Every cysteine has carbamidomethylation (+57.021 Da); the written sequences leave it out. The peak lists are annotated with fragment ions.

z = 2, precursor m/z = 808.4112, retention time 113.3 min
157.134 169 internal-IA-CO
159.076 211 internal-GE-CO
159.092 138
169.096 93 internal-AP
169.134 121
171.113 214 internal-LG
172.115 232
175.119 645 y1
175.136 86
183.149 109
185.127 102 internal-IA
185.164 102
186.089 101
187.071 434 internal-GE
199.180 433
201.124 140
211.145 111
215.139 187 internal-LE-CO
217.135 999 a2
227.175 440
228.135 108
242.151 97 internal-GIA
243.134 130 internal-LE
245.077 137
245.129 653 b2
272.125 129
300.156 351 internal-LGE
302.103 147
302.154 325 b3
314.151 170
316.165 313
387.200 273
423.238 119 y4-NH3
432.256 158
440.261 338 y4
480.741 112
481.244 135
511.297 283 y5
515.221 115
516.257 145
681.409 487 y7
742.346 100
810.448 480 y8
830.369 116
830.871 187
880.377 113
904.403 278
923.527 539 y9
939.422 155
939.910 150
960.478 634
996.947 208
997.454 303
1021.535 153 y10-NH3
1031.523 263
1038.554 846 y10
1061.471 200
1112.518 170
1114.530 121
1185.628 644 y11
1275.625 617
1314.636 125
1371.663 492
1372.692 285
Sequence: MLGEFN[Deamidated]LEGIAPAPR 0.99
Mods: deamidation on N6 | Chemical formula: C72H114N18O22S | Cleavages seen: 10 of 14 | Precursor neutral mass: 1614.808 Da | Order not fixed by the main ion series: M1-L2, G9-I10, P12-P14

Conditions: The sample material stems from Cupriavidus metallidurans CH34. Sample conditions: medium: Tris-buffered mineral salt medium with sodium gluconate. Peptides were produced with trypsin as the protease. The spectra come from Orbitrap Exploris 480, and fragmentation was by HCD.